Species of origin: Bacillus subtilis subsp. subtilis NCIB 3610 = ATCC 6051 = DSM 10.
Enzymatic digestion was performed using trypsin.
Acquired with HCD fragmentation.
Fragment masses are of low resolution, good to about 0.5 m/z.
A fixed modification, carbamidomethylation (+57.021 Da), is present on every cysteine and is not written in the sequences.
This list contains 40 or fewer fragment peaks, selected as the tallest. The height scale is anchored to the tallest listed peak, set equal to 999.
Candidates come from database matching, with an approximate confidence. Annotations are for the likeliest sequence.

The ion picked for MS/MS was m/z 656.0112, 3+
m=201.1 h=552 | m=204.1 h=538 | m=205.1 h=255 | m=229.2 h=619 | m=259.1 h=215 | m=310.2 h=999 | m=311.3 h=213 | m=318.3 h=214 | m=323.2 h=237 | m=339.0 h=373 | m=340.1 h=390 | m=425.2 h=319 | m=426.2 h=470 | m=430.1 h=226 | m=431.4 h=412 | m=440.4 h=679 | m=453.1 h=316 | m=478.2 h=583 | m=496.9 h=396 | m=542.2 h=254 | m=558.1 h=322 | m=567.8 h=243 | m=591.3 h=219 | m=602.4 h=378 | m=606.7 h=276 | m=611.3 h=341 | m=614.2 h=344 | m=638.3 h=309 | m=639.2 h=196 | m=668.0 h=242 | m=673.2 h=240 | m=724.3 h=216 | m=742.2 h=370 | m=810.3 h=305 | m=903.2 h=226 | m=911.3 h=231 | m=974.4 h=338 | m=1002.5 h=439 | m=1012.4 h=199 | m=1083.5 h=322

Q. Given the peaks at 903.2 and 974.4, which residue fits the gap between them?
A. The spacing of 71.2 matches alanine (A), whose residue mass is 71.0.

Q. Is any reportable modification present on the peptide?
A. The answer is no.

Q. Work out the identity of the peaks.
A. 440.4 -> b(8)²⁺, 496.9 -> b(9)²⁺, 742.2 -> b(7), 614.2 -> y(6), 611.3 -> b(12)²⁺, 974.4 -> y(10), 558.1 -> b(5), 542.2 -> y(16)³⁺, 567.8 -> b(11)²⁺, 903.2 -> y(9), 724.3 -> b(7)-H2O, 259.1 -> y(5)²⁺

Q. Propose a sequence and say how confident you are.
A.
1) ADRTNPSHIAASMPGTVIK - almost certain

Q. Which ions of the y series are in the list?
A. y5, y6, y9, y10 and y16.

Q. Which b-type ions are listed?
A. b5, b7, b8, b9, b11 and b12.